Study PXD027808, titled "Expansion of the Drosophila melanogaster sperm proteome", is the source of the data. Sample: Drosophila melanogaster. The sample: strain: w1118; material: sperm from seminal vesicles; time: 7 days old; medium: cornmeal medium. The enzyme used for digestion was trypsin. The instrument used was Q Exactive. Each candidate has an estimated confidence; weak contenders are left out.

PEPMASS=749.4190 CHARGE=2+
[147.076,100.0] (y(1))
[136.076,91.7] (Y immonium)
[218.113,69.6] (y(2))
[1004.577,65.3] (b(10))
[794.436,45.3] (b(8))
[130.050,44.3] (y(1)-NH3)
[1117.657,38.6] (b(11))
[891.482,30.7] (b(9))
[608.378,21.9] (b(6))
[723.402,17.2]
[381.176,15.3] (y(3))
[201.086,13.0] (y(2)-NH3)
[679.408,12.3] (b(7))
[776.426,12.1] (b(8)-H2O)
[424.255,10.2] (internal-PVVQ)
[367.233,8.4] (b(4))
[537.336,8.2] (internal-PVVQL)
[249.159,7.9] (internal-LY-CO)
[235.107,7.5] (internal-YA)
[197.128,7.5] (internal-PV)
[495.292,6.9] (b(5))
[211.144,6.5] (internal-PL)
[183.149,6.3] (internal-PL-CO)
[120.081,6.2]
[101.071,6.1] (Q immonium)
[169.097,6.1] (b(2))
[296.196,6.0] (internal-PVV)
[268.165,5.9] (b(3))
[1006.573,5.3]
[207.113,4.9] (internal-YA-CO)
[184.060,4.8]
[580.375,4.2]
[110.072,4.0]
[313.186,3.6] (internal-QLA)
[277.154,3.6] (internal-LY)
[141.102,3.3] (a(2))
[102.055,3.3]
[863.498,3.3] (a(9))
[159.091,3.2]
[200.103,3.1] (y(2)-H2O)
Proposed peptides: {"APVVQLADPLLYAQ": 0.99}
Elemental formula: C70H112N16O20 | Monoisotopic mass: 1496.8239 Da | Explained intensity: 93% | Bonds covered: 12 of 13 | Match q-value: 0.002 | Protein match: Cytosol aminopeptidase (loopin-1, Q7K2S9) | Neutral mass: 1496.823 Da | Order not shown by the fragments: A1-P2